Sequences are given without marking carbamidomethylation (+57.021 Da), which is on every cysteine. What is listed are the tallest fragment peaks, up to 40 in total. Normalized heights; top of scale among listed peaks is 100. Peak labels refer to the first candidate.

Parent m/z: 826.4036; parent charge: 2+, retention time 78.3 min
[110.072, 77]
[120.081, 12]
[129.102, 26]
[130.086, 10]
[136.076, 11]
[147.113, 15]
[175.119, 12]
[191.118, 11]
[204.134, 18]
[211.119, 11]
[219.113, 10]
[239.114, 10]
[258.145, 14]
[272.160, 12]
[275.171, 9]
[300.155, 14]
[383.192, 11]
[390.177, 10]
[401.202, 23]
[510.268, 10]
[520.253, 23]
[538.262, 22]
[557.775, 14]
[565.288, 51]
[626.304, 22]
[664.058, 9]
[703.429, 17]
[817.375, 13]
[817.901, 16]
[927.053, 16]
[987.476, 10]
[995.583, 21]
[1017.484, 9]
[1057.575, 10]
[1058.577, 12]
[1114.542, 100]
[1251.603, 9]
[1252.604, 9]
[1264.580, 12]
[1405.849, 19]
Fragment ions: 175.119 is y1; 565.288 is y4; 817.375 is y6; 1017.484 is y8; 1114.542 is y9; 557.775 is y9^2; 1251.603 is y10; 626.304 is y10^2; 300.155 is b3; 401.202 is b4; 538.262 is b5; 383.192 is b4-H2O; 520.253 is b5-H2O; 272.160 is a3; 510.268 is a5; 211.119 is int TH-CO; 239.114 is int TH; 110.072 is immonium H; 120.081 is immonium F; 1252.604 is y10 M+1
Suggested sequence: (ac)-SGLTHPSIHDGWFR (confident)
Modified residues: acetylation on the N-terminus; Elemental formula: C75H106N22O21; Calculated monoisotopic mass: 1650.7903 Da; Precursor mass error: +1.4 ppm; Intensity explained: 63%; Organism: Phaffia rhodozyma; Residues the ladder does not order: S1-L3, S7-I8, H9-D10, G11-F13

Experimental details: The origin of the sample is Phaffia rhodozyma. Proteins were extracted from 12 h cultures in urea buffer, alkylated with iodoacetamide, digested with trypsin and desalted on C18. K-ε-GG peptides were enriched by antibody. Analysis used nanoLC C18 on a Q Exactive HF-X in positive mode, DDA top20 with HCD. Sample details: strain: CBS 6938; genotype: wild type; material: cells; time: 12 h culture; extract: K-ε-GG ubiquitin remnant peptide enrichment. The peptides come from proteins digested with trypsin. Data were collected with HCD fragmentation on Q Exactive HF-X.